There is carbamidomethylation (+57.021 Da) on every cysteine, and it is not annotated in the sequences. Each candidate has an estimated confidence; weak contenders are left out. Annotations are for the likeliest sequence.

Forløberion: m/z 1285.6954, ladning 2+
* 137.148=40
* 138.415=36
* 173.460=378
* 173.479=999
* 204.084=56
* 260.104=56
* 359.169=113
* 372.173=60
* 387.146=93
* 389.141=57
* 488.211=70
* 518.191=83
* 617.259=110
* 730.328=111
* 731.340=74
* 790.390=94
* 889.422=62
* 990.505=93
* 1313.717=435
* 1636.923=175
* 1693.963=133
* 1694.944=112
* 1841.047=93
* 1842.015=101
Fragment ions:
790.39  y8
990.51  y10 +TV
1313.72  y13 +PIL
1636.92  y16 +PLL
1693.96  y17 +G
1841.05  y18 +F
359.17  b3 +VMQ
488.21  b4 +E
617.26  b5 +E
730.33  b6 +I
372.17  EEI internal
387.15  QEE internal
518.19  MQEE internal
Best match: VMQEEIFGPLLPILTVSGADEAIK
How sure: 0.90
Mods: none
Mass error: +1.9 ppm
Intensity explained: 46%
Backbone bonds with an ion: 9 of 23

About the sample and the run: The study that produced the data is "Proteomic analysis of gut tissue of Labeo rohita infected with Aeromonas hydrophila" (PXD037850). The sample was prepared from Labeo rohita. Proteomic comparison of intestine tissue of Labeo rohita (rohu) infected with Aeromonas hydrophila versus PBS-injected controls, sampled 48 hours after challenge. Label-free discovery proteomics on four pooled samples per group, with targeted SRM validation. Digest: trypsin. How were the spectra acquired? On Orbitrap Fusion, using HCD.